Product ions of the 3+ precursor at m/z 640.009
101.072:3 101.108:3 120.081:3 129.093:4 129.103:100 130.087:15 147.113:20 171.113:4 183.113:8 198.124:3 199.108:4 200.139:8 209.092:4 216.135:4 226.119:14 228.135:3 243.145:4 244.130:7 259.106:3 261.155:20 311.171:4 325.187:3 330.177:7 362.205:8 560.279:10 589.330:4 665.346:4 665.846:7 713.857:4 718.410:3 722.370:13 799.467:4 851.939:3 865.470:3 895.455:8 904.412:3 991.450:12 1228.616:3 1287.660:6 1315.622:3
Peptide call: KSGGGVQFSRDPLNLTNK (0.99)
Modifications: none
Calculated mass: 1917.0068 Da
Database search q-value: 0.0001
Protein's organism: Neurospora crassa
Precursor neutral mass: 1917.005 Da
Stretches of unproven order: G5-D11, P12-L13
What each peak is:
101.072 3 imm Q
101.108 3 a1
120.081 3 imm F
129.093 4 unknown
129.103 100 y1-H2O
130.087 15 y1-NH3
147.113 20 y1
171.113 4 unknown
183.113 8 unknown
198.124 3 b2-H2O
199.108 4 b2-NH3
200.139 8 int. VQ-CO
209.092 4 unknown
216.135 4 b2
226.119 14 unknown
228.135 3 int. VQ
243.145 4 y2-H2O
244.130 7 y2-NH3
259.106 3 int. SGGG
261.155 20 y2
311.171 4 unknown
325.187 3 int. PLN
330.177 7 b4
362.205 8 y3
560.279 10 b11++
589.330 4 y5
665.346 4 b13++
665.846 7 unknown
713.857 4 b14-NH3++
718.410 3 unknown
722.370 13 b14++
799.467 4 y7
851.939 3 y16++
865.470 3 unknown
895.455 8 y17++
904.412 3 unknown
991.450 12 unknown
1228.616 3 unknown
1287.660 6 y11-NH3
1315.622 3 unknown

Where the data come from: Origin (species): Neurospora crassa. The sample: strain: FGSC 2489; genotype: wild type; medium: Vogel's salts, pre-grown on 2% sucrose; treatment: D-galacturonic acid + L-rhamnose; dose: 1 mM each; time: 2 minute. Peptides were generated by digestion with trypsin. Tandem mass spectra were obtained on Q Exactive.